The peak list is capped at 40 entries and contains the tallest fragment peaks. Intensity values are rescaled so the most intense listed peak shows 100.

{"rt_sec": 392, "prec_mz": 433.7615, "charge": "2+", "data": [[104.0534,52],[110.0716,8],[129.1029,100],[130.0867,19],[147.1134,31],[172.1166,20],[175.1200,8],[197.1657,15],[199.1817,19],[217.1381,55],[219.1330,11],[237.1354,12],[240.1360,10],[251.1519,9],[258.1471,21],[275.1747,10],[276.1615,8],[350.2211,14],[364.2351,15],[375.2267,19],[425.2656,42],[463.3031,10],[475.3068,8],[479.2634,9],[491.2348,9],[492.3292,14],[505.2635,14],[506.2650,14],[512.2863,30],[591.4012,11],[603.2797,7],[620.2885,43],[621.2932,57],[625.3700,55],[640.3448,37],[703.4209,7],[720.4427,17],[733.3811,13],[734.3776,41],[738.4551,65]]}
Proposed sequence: LIHVEKAG
Confidence: very high, 98%
PTMs: none; Intensity explained: 15%; Bonds covered: 5 of 7; Specificity: one end was not made by the enzyme
Marked peaks: imm(H) 110.0716, a2 199.1817, y3-17 258.1471, y3 275.1747, b3 364.2351, b4 463.3031, y6 640.3448, b6-17 703.4209, b6 720.4427

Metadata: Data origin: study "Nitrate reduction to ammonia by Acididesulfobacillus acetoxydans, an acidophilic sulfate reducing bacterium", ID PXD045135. The sample is from Acididesulfobacillus acetoxydans. Recorded for this sample: strain: DSM 29876; material: cells; medium: anoxic basal medium with glycerol and yeast extract; time: mid-exponential phase; treatment: sulfate as electron acceptor (20 mM sulfate). Protease for the digest: trypsin. Setup: Orbitrap Exploris 480, HCD.